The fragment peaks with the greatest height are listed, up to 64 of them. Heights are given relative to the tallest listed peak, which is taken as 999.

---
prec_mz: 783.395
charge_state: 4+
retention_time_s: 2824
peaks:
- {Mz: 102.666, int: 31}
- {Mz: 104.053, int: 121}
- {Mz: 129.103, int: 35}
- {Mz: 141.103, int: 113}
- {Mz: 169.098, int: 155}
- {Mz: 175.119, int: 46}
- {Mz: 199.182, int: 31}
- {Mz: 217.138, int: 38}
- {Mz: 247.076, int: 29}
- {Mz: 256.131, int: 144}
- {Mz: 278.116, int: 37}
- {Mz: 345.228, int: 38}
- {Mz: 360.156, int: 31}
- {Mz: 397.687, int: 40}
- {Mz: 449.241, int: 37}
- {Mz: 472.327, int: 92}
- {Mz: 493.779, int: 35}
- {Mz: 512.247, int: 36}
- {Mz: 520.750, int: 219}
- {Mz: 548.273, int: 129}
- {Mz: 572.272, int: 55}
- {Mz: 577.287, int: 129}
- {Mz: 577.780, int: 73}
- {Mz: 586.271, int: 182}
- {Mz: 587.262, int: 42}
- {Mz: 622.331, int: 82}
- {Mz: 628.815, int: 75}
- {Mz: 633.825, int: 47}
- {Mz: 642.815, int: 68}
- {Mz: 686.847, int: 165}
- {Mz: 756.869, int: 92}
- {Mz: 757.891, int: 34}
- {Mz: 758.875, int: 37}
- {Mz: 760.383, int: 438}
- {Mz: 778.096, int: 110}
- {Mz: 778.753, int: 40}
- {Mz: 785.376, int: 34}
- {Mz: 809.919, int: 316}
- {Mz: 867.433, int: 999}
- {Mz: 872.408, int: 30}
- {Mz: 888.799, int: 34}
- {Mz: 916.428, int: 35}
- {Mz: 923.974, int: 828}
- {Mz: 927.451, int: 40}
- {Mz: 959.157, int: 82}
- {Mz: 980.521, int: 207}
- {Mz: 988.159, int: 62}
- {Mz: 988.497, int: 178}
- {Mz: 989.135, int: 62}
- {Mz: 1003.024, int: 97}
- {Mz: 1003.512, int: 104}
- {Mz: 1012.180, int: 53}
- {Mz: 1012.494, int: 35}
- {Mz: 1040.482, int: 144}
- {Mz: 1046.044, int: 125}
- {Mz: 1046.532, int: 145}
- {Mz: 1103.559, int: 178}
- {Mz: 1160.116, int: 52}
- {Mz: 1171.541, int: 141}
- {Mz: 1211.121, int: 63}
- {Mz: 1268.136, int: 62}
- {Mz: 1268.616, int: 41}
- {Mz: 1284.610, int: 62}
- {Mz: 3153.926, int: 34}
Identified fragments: 104.05 is imm. M, 141.10 is a(2), 169.10 is b(2), 175.12 is y(1), 247.08 is int(DM), 256.13 is b(3), 397.69 is b(8)-H2O++, 472.33 is y(4), 493.78 is y(8)++, 512.25 is b(10)-NH3++, 520.75 is b(10)++, 586.27 is b(11)++, 622.33 is y(10)++, 642.82 is b(12)++, 686.85 is y(11)++, 756.87 is b(14)++, 760.38 is y(12)++, 809.92 is y(13)++, 867.43 is y(14)++, 923.97 is y(15)++, 959.16 is y(24)+++, 980.52 is y(16)++, 988.16 is y(25)+++, 988.50 is y(25)+++ isotope, 1040.48 is b(10), 1046.04 is y(17)++, 1103.56 is y(18)++, 1160.12 is y(19)++, 1171.54 is b(11), 1268.14 is y(21)++, 1284.61 is b(12)
Call: PASPDKDTLDMLLDVFEQEQRDDLIAR - 0.99
Modified residues: none
Theoretical neutral mass: 3129.5288 Da
Matched intensity: 75%
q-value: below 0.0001
Measured neutral mass: 3129.551 Da
Residues the ladder does not order: P1-A2, P4-K6, D7-T8, Q18-E19, Q20-D23, L24-A26

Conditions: The sample: material: cells; genotype: wild type; treatment: electron donor: ethanol; dose: 20 mM; medium: sulfate basal medium with cobalt and vitamin B12; time: mid-exponential phase. Peptides were generated by digestion with trypsin. Peptides were fragmented with HCD and the spectra were recorded on Orbitrap Exploris 480.